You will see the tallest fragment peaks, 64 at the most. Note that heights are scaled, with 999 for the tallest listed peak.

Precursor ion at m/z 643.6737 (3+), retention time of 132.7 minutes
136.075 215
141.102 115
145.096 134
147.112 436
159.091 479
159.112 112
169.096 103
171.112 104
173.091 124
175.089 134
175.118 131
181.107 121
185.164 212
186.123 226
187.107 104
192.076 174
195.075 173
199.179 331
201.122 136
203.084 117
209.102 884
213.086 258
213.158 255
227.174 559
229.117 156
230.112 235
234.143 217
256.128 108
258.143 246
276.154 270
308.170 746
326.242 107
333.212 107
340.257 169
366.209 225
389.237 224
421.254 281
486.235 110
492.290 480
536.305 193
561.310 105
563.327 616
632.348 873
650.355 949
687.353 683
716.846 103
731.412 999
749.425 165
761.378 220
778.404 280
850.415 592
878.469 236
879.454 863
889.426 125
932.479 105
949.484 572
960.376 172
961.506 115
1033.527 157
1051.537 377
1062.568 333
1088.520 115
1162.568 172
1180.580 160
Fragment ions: 731.412 b8-H2O, 650.355 b7, 209.102 b2, 632.348 b7-H2O, 879.454 y7, 308.170 b3, 563.327 b6, 492.290 b5, 147.112 y1, 1051.537 y9, 421.254 b4, 778.404 y6, 276.154 y2, 213.158 int. VL, 258.143 y2-H2O, 878.469 b9, 230.112 int. TQ, 366.209 b8-H2O^2, 389.237 y3, 761.378 y6-NH3, 185.164 int. VL-CO, 536.305 y4, 1162.568 y10-H2O, 749.425 b8, 1180.580 y10, 1033.527 y9-H2O, 229.117 int. VE, 201.122 int. VE-CO, 145.096 int. TA-CO, 173.091 int. TA, 181.107 a2, 961.506 b10-H2O, 159.112 int. SV-CO, 932.479 y8-H2O, 187.107 int. SV, 169.096 int. SV-H2O
Best hit: AHVLAASVETATQNFLEK
Confidence: 0.98
PTMs: none | Monoisotopic mass: 1928.0003 Da | Precursor error: -0.6 ppm | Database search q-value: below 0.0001 | From protein: Catenin alpha-1 (ctnna1, A0A671TZE5) | Taxon: Sparus aurata | Observed mass: 1927.999 Da | Order not fixed by the main ion series: A1-H2, T10-A11, Q13-N14

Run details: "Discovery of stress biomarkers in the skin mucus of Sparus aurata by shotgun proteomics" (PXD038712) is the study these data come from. organism=Sparus aurata. Experimental condition: material: skin mucus; treatment: hypoxia. Proteins were proteolysed with trypsin. Source instrument: Q Exactive.